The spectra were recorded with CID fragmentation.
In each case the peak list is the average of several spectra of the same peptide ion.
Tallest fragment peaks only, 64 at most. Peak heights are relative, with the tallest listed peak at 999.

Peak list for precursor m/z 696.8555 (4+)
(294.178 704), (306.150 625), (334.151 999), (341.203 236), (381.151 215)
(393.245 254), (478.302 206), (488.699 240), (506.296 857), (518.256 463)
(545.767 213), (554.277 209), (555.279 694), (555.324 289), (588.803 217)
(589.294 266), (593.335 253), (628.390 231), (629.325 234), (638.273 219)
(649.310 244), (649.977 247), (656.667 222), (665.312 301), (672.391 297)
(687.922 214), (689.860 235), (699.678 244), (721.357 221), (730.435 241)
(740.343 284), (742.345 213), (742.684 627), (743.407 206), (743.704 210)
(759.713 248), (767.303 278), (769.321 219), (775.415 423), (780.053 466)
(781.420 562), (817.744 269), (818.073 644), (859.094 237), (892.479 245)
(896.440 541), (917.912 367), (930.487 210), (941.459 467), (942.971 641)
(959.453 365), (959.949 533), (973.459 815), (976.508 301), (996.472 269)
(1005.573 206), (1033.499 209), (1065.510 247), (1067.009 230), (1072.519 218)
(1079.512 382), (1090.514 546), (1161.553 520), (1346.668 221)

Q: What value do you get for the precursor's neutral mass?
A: 2783.393 Da, i.e. (m/z − 1.00728) × 4.

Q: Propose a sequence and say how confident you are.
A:
  FWILAAHPEM[+15.9949]NLLAAGHDSGMIVFK (very strong)

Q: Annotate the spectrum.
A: b2 at 334.151; y18++ at 973.459; y2 at 294.178; y23+++ isotope at 818.073; a2 at 306.150; y7 at 781.420; y10 at 1090.514; y8 at 896.440; y11 at 1161.553; y18-CH4SO++ at 941.459; y22+++ at 780.053; y23+++ at 817.744; y3 at 393.245; b9 at 1065.510; y18+++ at 649.310; y14-NH3++ at 721.357; y10-H2O at 1072.519; internal-AGHD at 381.151; y10++ at 545.767; y21+++ at 742.345; y9 at 1033.499

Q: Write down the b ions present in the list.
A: b2 and b9.